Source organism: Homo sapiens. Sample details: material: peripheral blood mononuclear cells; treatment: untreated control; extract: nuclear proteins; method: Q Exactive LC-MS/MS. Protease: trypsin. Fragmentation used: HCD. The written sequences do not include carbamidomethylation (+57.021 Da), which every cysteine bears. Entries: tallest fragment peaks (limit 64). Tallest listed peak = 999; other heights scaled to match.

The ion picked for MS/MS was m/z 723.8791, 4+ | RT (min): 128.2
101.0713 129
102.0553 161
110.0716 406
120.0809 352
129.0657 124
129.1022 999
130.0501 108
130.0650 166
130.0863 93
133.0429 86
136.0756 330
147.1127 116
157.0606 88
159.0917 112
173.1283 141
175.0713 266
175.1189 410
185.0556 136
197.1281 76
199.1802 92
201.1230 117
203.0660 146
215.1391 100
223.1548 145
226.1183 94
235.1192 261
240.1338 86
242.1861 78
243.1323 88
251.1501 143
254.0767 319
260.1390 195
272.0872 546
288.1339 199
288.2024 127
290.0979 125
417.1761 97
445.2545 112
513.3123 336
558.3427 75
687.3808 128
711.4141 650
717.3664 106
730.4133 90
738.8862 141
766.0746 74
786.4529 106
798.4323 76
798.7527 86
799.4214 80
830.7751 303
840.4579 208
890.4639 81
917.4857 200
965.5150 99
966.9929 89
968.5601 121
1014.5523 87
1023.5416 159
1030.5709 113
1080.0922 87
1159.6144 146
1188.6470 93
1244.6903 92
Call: DSSLPPHILEVIDKCGYKEPTPIQR
Posterior probability: 99%
Molecular formula: C128H206N34O40S | Theoretical neutral mass: 2891.4851 Da | Mass error: +0.7 ppm | Intensity explained: 56% | Bonds covered: 14 of 24 | Protein's organism: Homo sapiens | Neutral mass: 2891.487 Da | Residues whose order the peaks leave open: D1-S2, E10-D13, K14-Y17, P20-T21, P22-Q24
Identified fragments:
101.0713 129 imm(Q)
102.0553 161 imm(E)
110.0716 406 imm(H)
120.0809 352 ?
129.0657 124 ?
129.1022 999 ?
130.0501 108 ?
130.0650 166 ?
130.0863 93 ?
133.0429 86 imm(C(cam))
136.0756 330 imm(Y)
147.1127 116 ?
157.0606 88 ?
159.0917 112 ?
173.1283 141 int. SL-CO
175.0713 266 a2
175.1189 410 y1
185.0556 136 b2-H2O
197.1281 76 ?
199.1802 92 ?
201.1230 117 int. SL
203.0660 146 b2
215.1391 100 int. LE-CO
223.1548 145 int. HI-CO
226.1183 94 ?
235.1192 261 int. PH
240.1338 86 ?
242.1861 78 ?
243.1323 88 int. LE
251.1501 143 int. HI
254.0767 319 ?
260.1390 195 ?
272.0872 546 b3-H2O
288.1339 199 ?
288.2024 127 ?
290.0979 125 b3
417.1761 97 ?
445.2545 112 int. LPPH
513.3123 336 y4
558.3427 75 int. PPHIL
687.3808 128 int. PPHILE
711.4141 650 y6
717.3664 106 ?
730.4133 90 ?
738.8862 141 y12++
766.0746 74 y19+++
786.4529 106 ?
798.4323 76 y20+++
798.7527 86 ?
799.4214 80 ?
830.7751 303 y21+++
840.4579 208 y7
890.4639 81 ?
917.4857 200 ?
965.5150 99 ?
966.9929 89 y16++
968.5601 121 y8
1014.5523 87 ?
1023.5416 159 y17++
1030.5709 113 ?
1080.0922 87 y18++
1159.6144 146 ?
1188.6470 93 ?
1244.6903 92 ?